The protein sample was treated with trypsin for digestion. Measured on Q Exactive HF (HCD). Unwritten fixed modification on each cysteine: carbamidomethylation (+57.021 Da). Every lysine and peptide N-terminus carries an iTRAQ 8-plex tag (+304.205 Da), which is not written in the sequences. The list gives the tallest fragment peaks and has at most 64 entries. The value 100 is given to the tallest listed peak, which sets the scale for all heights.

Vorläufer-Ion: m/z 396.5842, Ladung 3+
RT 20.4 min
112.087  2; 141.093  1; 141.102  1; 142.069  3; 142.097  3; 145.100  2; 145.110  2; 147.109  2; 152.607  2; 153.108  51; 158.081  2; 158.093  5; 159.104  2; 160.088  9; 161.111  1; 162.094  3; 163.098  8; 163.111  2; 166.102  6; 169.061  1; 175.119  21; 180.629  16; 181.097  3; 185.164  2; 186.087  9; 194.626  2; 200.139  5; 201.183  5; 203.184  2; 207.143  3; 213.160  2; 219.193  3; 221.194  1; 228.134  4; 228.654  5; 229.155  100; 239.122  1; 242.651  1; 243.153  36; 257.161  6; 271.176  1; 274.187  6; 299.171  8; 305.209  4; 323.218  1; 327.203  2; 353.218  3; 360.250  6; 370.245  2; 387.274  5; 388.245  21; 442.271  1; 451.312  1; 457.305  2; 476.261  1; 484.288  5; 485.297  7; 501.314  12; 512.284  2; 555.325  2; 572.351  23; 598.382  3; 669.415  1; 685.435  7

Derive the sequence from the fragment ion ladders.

Converting the precursor at m/z 396.5842 (3+) to neutral mass gives 1186.731 Da.

The y ladder begins at 19.018 (water plus a proton) and is read from the C-terminus:
y1 175.119: +156.101 = R
y2 274.187: +99.068 = V
y3 387.274: +113.087 = L/I
y4 501.314: +114.040 = N
y5 572.351: +71.037 = A
y6 685.435: +113.084 = L/I
Going from the last y ion to the whole peptide (MH+): 502.30 = perhaps P + T, after taking off the terminal +304.21 (order unknown)

That gives <gap 502.30>LANLVR; these steps do not settle the rest. Each L may be isoleucine.

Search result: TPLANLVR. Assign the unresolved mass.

502.30 = (+304.21)-TP (calculated 502.306)
The whole peptide comes to 1186.734 Da, against 1186.731 measured.

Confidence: 99%
Annotation: y1 = 175.119, y2 = 274.187, y3 = 387.274, y4 = 501.314, y5 = 572.351, y6 = 685.435, y1-17 = 158.093, y2-17 = 257.161, y3-17 = 370.245, y4-17 = 484.288, y5-17 = 555.325, b2-18 = 485.297, b3-18 = 598.382, internal LAN = 299.171, internal NLV = 327.203, immonium R-17 = 112.087